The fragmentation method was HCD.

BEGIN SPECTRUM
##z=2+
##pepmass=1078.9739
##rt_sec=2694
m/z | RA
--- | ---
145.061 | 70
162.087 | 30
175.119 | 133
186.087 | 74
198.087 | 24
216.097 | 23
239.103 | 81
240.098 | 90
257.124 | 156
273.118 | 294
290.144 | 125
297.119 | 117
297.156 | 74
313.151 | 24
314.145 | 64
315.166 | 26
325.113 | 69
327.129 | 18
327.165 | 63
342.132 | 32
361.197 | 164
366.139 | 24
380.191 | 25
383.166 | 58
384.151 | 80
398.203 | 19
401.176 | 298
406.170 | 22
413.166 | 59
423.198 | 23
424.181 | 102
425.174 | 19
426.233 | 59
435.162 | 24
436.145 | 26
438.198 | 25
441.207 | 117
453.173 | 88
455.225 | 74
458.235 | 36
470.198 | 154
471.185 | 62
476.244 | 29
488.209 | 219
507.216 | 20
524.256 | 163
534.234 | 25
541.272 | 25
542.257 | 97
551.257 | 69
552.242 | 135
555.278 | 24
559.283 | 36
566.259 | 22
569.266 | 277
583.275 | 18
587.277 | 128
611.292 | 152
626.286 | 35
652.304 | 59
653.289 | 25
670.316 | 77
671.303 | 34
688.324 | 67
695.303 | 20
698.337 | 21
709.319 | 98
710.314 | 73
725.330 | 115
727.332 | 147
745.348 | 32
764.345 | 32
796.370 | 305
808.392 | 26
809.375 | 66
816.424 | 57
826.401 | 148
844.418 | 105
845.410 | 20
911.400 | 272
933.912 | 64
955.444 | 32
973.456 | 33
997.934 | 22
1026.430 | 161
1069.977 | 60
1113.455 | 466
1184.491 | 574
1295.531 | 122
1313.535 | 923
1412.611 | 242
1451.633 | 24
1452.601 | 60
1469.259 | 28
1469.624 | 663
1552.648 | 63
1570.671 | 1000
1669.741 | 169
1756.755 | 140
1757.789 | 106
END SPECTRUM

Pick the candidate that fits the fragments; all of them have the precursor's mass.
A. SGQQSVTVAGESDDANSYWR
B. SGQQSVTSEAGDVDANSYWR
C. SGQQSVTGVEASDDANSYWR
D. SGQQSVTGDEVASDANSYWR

Choose C, SGQQSVTGVEASDDANSYWR. Per candidate, the matched b and y ions number 19 for A, 17 for B, 24 for C and 19 for D.

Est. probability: 0.99
Annotated peaks: 1570.671 [y14], 1313.535 [y11], 1469.624 [y13], 1184.491 [y10], 1113.455 [y9], 796.370 [y6], 401.176 [b4], 273.118 [b3], 569.266 [b6-H2O], 911.400 [y7], 1412.611 [y12], 488.209 [b5], 1669.741 [y15], 361.197 [y2], 524.256 [y3], 1026.430 [y8], 257.124 [internal-QQ], 470.198 [b5-H2O], 611.292 [y4], 826.401 [b9-H2O], 727.332 [b8-H2O], 175.119 [y1], 587.277 [b6], 1295.531 [y11-H2O], 725.330 [y5], 844.418 [b9], 384.151 [b4-NH3], 670.316 [b7-H2O], 186.087 [internal-GQ], 297.156 [internal-QSV-H2O], 145.061 [b2], 688.324 [b7], 933.912 [y17-H2O++], 314.145 [internal-GQQ], 1552.648 [y14-H2O], 471.185 [b5-NH3], 1069.977 [precursor-H2O++], 1452.601 [y13-NH3], 383.166 [b4-H2O], 816.424 [a9], 559.283 [a6], 671.303 [b7-NH3], 973.456 [b10], 745.348 [b8], 955.444 [b10-H2O], 315.166 [internal-QSV], 198.087 [internal-QS-H2O], 216.097 [internal-QS], 997.934 [y18-H2O++]